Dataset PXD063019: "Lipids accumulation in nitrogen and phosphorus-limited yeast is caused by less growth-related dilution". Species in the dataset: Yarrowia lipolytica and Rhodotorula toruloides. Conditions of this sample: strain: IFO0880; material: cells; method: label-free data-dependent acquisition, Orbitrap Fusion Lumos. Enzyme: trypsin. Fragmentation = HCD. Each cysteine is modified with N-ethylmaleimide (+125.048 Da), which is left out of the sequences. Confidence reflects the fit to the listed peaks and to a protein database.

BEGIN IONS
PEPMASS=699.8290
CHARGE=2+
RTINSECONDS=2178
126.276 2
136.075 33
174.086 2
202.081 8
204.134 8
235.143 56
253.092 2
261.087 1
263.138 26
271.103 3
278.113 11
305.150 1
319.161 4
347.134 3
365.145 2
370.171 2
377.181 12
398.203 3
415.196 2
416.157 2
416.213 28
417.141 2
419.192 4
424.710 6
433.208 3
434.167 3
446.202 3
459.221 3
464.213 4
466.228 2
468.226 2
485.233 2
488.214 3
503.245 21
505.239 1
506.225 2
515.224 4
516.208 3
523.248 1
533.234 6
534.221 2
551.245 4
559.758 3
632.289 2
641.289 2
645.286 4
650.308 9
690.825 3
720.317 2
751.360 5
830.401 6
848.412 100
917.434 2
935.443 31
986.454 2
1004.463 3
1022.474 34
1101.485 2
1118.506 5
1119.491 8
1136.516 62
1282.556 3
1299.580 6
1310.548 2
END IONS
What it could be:
1. VYNSSPTFSPDGK - almost certain, 99%
Calculated monoisotopic mass: 1397.6463 Da | Matched intensity: 91% | Backbone bonds with an ion: 11 of 12 | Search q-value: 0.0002 | Observed mass: 1397.643 Da
Fragment annotation: 136.08: imm(Y), 174.09: NS-CO internal, 202.08: NS internal, 204.13: y(2), 235.14: a(2), 263.14: b(2), 278.11: YN internal, 319.16: y(3), 347.13: YNS-H2O internal, 365.15: YNS internal, 377.18: b(3), 398.20: y(4)-H2O, 416.21: y(4), 424.71: y(8) 2+, 433.21: SPTF internal, 446.20: b(4)-H2O, 459.22: y(9)-H2O 2+, 464.21: b(4), 468.23: y(9) 2+, 485.23: y(5)-H2O, 503.25: y(5), 523.25: a(5), 533.23: b(5)-H2O, 534.22: b(5)-NH3, 551.25: b(5), 559.76: y(11)-H2O 2+, 641.29: y(12)-H2O 2+, 645.29: PTFSPD internal, 650.31: y(6), 690.83: parent-H2O 2+, 751.36: y(7), 830.40: y(8)-H2O, 848.41: y(8), 917.43: y(9)-H2O, 935.44: y(9), 1004.46: y(10)-H2O, 1022.47: y(10), 1118.51: y(11)-H2O, 1119.49: y(11)-NH3, 1136.52: y(11), 1282.56: y(12)-NH3, 1299.58: y(12)